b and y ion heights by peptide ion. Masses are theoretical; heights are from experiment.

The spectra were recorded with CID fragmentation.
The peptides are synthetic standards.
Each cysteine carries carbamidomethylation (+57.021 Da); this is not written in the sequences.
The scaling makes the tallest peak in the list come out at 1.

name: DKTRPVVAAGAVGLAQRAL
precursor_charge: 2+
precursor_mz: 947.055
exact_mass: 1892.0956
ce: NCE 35
m_z: [501.278, 558.336, 728.441, 767.939, 774.970, 796.468, 825.494, 827.510, 845.989, 867.505, 881.508, 889.542, 898.547, 938.542, 955.568, 1026.605, 1066.600, 1097.643, 1165.669, 1196.711, 1222.690, 1295.779, 1335.774, 1392.832, 1406.811]
y: [0.040, 0.010, 0.030, 0.010, 0.030, 0.020, 0.080, 0.020, 0.120, 0.080, 0.250, 1.000, 0.020, 0.170, 0.020, 0.050, 0.020, 0.060, 0.030, 0.030, 0.020, 0.010, 0.020, 0.270, 0.020]
ion: ["b4", "y5", "y7", "b16++", "y16++", "b7", "y17++", "y8", "b17++", "b8", "b18++", "y18++", "y9", "b9", "y10", "y11", "b11", "y12", "b12", "y13", "b13", "y14", "b14", "y15", "b15"]

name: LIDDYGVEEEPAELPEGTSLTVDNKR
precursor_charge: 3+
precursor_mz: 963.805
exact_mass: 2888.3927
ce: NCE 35
m_z: [342.202, 417.257, 457.229, 532.284, 545.796, 620.293, 631.352, 658.844, 677.314, 715.386, 732.400, 776.383, 779.907, 815.426, 845.484, 863.952, 905.425, 928.473, 932.516, 992.995, 1034.468, 1057.516, 1090.585, 1107.050, 1135.561, 1163.510, 1217.093, 1219.628, 1274.606, 1316.680, 1332.120, 1388.662, 1429.765, 1460.643, 1573.727]
y: [0.010, 0.030, 0.020, 0.020, 0.020, 0.040, 0.010, 0.100, 0.020, 0.100, 0.030, 0.090, 0.030, 0.020, 0.020, 0.290, 0.050, 0.250, 0.030, 0.340, 0.060, 1.000, 0.030, 0.210, 0.850, 0.080, 0.250, 0.010, 0.120, 0.080, 0.460, 0.010, 0.020, 0.020, 0.030]
ion: ["b3", "y3", "b4", "y4", "y10++", "b5", "y5", "y12++", "b6", "y13++", "y6", "b7", "y14++", "y15++", "y7", "y16++", "b8", "y17++", "y8", "y18++", "b9", "y19++", "y10", "y20++", "y21++", "b10", "y22++", "y11", "y23++", "y12", "y24++", "y25++", "y13", "b13", "b14"]

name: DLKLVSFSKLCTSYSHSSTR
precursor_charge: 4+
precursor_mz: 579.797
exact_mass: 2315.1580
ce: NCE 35
m_z: [175.119, 225.619, 229.118, 235.652, 276.167, 285.186, 294.148, 328.703, 337.664, 340.203, 357.213, 363.199, 402.237, 419.196, 431.241, 433.531, 445.753, 450.231, 462.712, 464.923, 470.297, 476.230, 493.934, 505.240, 513.236, 548.289, 554.263, 566.342, 569.366, 583.274, 587.290, 593.251, 616.297, 622.985, 646.358, 649.793, 651.996, 653.991, 656.398, 674.322, 681.007, 696.881, 713.841, 714.689, 734.384, 740.397, 757.357, 803.466, 821.929, 830.891, 837.385, 865.445, 874.407, 890.498, 923.941, 924.417, 933.975, 980.483, 1018.593, 1025.465]
y: [0.040, 0.010, 0.051, 0.030, 0.020, 0.020, 0.061, 0.020, 0.051, 0.020, 0.030, 0.051, 0.020, 0.020, 0.010, 0.051, 0.030, 0.222, 0.040, 0.030, 0.182, 0.071, 0.030, 0.111, 0.151, 0.091, 0.051, 0.081, 0.172, 0.091, 0.081, 0.141, 0.545, 0.061, 0.040, 0.263, 0.081, 0.283, 0.141, 0.131, 0.051, 1.000, 0.071, 0.081, 0.051, 0.051, 0.121, 0.071, 0.030, 0.051, 0.040, 0.071, 0.111, 0.020, 0.030, 0.040, 0.020, 0.020, 0.020, 0.020]
ion: ["y1", "y4++", "b2", "b4++", "y2", "b5++", "y5++", "b6++", "y6++", "b9+++", "b3", "y3", "b7++", "y7++", "b11+++", "y11+++", "b8++", "y4", "y8++", "b12+++", "b4", "y12+++", "b13+++", "y13+++", "y9++", "b14+++", "y14+++", "b10++", "b5", "y15+++", "y5", "y10++", "y16+++", "b16+++", "b11++", "y11++", "b17+++", "y17+++", "b6", "y6", "b18+++", "b12++", "y12++", "b19+++", "y19+++", "b13++", "y13++", "b7", "b14++", "y14++", "y7", "b15++", "y15++", "b8", "y16++", "y8", "b16++", "y17++", "b9", "y9"]

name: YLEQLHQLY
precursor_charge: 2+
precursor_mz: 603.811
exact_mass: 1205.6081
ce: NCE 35
m_z: [182.081, 277.155, 295.165, 392.703, 401.216, 406.197, 423.224, 456.732, 465.738, 513.274, 522.280, 534.256, 560.283, 647.340, 673.367, 784.399, 801.425, 912.457, 930.468, 1025.542, 1043.552]
y: [0.093, 0.217, 0.072, 0.041, 0.010, 0.113, 0.124, 0.237, 0.041, 1.000, 0.144, 0.082, 0.278, 0.072, 0.134, 0.165, 0.165, 0.237, 0.546, 0.340, 0.041]
ion: ["y1", "b2", "y2", "b6++", "y6++", "b3", "y3", "b7++", "y7++", "b8++", "y8++", "b4", "y4", "b5", "y5", "b6", "y6", "b7", "y7", "b8", "y8"]

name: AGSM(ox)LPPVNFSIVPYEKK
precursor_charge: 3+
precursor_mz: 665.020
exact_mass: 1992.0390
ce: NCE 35
m_z: [476.217, 555.813, 759.422, 763.435, 815.964, 889.482, 963.551]
y: [0.070, 0.010, 1.000, 0.030, 0.200, 0.050, 0.020]
ion: ["b5", "y9++", "y13++", "y6", "y14++", "y15++", "y8"]

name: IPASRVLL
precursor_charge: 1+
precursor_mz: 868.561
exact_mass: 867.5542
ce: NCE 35
m_z: [282.181, 369.213, 500.355, 525.314, 587.388, 624.383, 658.425, 737.467, 755.477]
y: [0.010, 0.030, 0.050, 0.490, 0.140, 0.190, 0.130, 0.560, 1.000]
ion: ["b3", "b4", "y4", "b5", "y5", "b6", "y6", "b7", "y7"]

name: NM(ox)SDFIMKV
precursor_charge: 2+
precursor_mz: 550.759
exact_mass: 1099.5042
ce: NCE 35
m_z: [246.181, 262.086, 319.191, 349.118, 376.704, 377.222, 464.145, 490.306, 492.220, 493.738, 611.213, 637.374, 724.297, 752.401, 839.433, 855.338, 983.432, 986.469]
y: [0.411, 0.329, 0.027, 0.027, 0.233, 0.438, 0.123, 0.151, 1.000, 0.178, 0.068, 0.151, 0.233, 0.123, 0.945, 0.534, 0.055, 0.014]
ion: ["y2", "b2", "y5++", "b3", "y6++", "y3", "b4", "y4", "b8++", "y8++", "b5", "y5", "b6", "y6", "y7", "b7", "b8", "y8"]

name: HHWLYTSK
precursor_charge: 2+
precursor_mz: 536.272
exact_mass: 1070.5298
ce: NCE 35
m_z: [234.145, 249.632, 275.125, 335.193, 461.204, 463.219, 467.743, 498.256, 574.288, 611.340, 737.352, 797.419, 838.399, 925.432, 934.478]
y: [0.020, 0.010, 0.290, 0.030, 0.030, 0.020, 1.000, 0.090, 0.040, 0.080, 0.050, 0.670, 0.030, 0.030, 0.140]
ion: ["y2", "y4++", "b2", "y3", "b3", "b7++", "y7++", "y4", "b4", "y5", "b5", "y6", "b6", "b7", "y7"]

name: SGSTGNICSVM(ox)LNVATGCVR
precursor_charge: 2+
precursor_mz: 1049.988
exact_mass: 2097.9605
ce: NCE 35
m_z: [434.218, 491.239, 504.205, 592.287, 617.289, 618.315, 663.324, 741.847, 762.393, 777.320, 798.389, 855.410, 864.352, 876.436, 883.921, 934.445, 963.420, 977.961, 989.520, 1006.472, 1110.455, 1136.555, 1223.539, 1235.624, 1322.656, 1337.582, 1436.651, 1482.686, 1507.688, 1595.770, 1608.736, 1665.757, 1709.813, 1766.835, 1825.788, 1924.856]
y: [0.049, 0.312, 0.016, 0.443, 0.148, 0.033, 1.000, 0.049, 0.344, 0.066, 0.033, 0.066, 0.033, 0.623, 0.115, 0.131, 0.180, 0.164, 0.361, 0.098, 0.098, 0.918, 0.164, 0.246, 0.475, 0.148, 0.328, 0.918, 0.164, 0.164, 0.115, 0.033, 0.033, 0.049, 0.033, 0.098]
ion: ["y3", "y4", "b6", "y5", "b7", "y11++", "y6", "y13++", "y7", "b8", "y14++", "y15++", "b9", "y8", "y16++", "y17++", "b10", "y18++", "y9", "y19++", "b11", "y10", "b12", "y11", "y12", "b13", "b14", "y13", "b15", "y14", "b16", "b17", "y15", "y16", "b18", "b19"]

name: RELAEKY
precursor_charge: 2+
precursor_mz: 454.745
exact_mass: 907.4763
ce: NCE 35
m_z: [182.081, 286.151, 310.176, 364.208, 399.235, 439.219, 470.272, 599.315, 623.340, 727.410]
y: [0.130, 0.020, 0.110, 0.030, 0.060, 0.020, 0.250, 1.000, 0.010, 0.320]
ion: ["y1", "b2", "y2", "b6++", "b3", "y3", "b4", "b5", "y5", "b6"]

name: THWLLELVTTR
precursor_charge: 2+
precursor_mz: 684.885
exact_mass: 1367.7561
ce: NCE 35
m_z: [239.114, 276.167, 377.214, 425.193, 447.248, 472.792, 476.283, 496.782, 538.277, 565.832, 589.367, 597.830, 634.362, 651.361, 718.409, 780.404, 831.493, 893.488, 944.578, 992.556, 1093.604, 1130.657]
y: [0.230, 0.030, 0.110, 0.310, 0.010, 0.020, 0.150, 0.010, 0.180, 0.010, 0.150, 0.030, 0.140, 0.160, 0.290, 0.170, 0.380, 0.120, 0.440, 0.140, 0.030, 1.000]
ion: ["b2", "y2", "y3", "b3", "b7++", "y8++", "y4", "b8++", "b4", "y9++", "y5", "b10++", "y10++", "b5", "y6", "b6", "y7", "b7", "y8", "b8", "b9", "y9"]